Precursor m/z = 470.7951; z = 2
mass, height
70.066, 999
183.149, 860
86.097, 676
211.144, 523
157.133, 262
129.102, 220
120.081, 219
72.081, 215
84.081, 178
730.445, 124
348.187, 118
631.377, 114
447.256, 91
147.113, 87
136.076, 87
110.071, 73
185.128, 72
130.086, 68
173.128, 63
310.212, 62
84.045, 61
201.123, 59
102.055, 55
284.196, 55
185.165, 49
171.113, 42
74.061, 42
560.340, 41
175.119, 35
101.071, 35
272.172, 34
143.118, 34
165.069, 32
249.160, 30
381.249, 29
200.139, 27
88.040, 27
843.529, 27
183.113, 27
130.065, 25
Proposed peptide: PLVAIVGGSK (0.99)
Molecular formula: C43H77N11O12
Theoretical neutral mass: 939.5753 Da
Precursor mass error: +0.4 ppm
Intensity explained: 83%
Cleavages seen: 7 of 9
Neutral mass: 939.576 Da
Order not shown by the fragments: G7-S9
Fragment assignments:
m/z 70.066: P immonium
m/z 72.081: V immonium
m/z 84.081: K-NH3 immonium
m/z 86.097: L/I immonium
m/z 129.102: y1-H2O
m/z 130.086: y1-NH3
m/z 143.118: int(VA-CO)
m/z 147.113: y1
m/z 157.133: int(AI-CO)
m/z 171.113: int(VA)
m/z 183.149: a2
m/z 185.128: int(AI)
m/z 211.144: b2
m/z 284.196: int(LVA)
m/z 310.212: b3
m/z 348.187: y4
m/z 381.249: b4
m/z 447.256: y5
m/z 560.340: y6
m/z 631.377: y7
m/z 730.445: y8
m/z 843.529: y9

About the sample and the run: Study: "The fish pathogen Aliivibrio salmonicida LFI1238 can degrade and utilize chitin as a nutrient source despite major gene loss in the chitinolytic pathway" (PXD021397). In terms of species, the sample is from Aliivibrio salmonicida LFI1238. Sample details: strain: LFI1238; medium: minimal medium with 1% beta-chitin as sole carbon source; time: mid-exponential phase. Protease: trypsin. Instrument and fragmentation method: Q Exactive, HCD.